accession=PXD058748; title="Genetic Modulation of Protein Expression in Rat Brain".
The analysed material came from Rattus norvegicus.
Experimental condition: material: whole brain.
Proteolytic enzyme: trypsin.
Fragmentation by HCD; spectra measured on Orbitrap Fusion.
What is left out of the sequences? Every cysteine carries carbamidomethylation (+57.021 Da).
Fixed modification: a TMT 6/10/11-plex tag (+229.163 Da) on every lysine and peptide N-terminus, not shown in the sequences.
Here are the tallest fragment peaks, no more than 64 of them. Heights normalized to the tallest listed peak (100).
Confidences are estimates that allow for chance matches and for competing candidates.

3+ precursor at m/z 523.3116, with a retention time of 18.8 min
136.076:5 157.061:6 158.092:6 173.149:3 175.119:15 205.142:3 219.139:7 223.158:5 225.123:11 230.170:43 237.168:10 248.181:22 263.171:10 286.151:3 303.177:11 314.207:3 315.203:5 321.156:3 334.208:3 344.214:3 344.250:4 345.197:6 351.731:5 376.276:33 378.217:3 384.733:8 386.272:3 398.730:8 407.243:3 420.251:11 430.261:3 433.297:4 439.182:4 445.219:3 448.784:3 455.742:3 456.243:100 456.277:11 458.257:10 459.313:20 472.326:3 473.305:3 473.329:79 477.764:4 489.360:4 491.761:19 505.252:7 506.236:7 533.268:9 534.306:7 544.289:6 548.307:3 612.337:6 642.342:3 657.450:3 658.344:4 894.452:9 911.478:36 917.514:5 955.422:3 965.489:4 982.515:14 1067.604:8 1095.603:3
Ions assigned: 376.276 (y1 +K) | 473.329 (y2 +P) | 237.168 (y2 2+) | 657.450 (y4 +AI) | 386.272 (b1 +R) | 473.305 (b2 +S) | 334.208 (b4 2+ +PP) | 398.730 (b5 2+ +E) | 911.478 (b6 +D) | 456.243 (b6 2+) | 982.515 (b7 +A) | 491.761 (b7 2+) | 1095.603 (b8 +I) | 548.307 (b8 2+) | 456.277 (b2-NH3) | 894.452 (b6-NH3) | 965.489 (b7-NH3) | 1067.604 (a8) | 439.182 (internal PPED) | 230.170 (tag ion)
Best hit: RSPPEDAIPK
Probability: 99%
Modified residues: only the fixed ones | Chemical formula: C64[13C]8H120N16[15N]2O20 | Precursor error: -0.4 ppm | Explained intensity: 59% | Bonds covered: 8 of 9 | From protein: Regulator of chromosome condensation 1 (Rcc1, A0A8I5ZU07) | Protein positions: 55-64 | Species: Rattus norvegicus